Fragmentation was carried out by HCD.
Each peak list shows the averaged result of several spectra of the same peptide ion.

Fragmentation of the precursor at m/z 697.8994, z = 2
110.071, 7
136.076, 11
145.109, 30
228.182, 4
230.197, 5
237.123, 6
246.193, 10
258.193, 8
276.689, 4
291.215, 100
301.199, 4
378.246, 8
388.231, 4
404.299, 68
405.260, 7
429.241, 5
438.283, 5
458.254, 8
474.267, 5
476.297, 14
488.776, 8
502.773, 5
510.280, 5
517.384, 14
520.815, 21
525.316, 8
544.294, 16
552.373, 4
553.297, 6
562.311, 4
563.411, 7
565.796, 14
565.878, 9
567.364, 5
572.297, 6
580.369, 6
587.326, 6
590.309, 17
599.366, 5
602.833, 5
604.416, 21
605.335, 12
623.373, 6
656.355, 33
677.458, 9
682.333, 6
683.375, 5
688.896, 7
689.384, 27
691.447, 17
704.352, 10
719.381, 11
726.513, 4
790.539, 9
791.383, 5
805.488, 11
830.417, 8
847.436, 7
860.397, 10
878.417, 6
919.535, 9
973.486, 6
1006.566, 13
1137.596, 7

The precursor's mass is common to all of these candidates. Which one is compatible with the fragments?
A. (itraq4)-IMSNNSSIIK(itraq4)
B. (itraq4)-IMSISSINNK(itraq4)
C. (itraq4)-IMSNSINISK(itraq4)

Candidate A.

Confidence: 99%
Annotated peaks: 291.215 y1 | 404.299 y2 | 145.109 whole tag | 689.384 parent-NH3^2+ | 604.416 y4 | 691.447 y5 | 590.309 b4 | 517.384 y3 | 1006.566 y8 | 805.488 y6 | 704.352 b5 | 860.397 b7-H2O | 919.535 y7 | 458.254 b3-H2O | 258.193 b1 | 688.896 parent-H2O^2+ | 1137.596 y9 | 878.417 b7 | 572.297 b4-H2O | 973.486 b8-H2O | 791.383 b6 | 230.197 a1 | 562.311 a4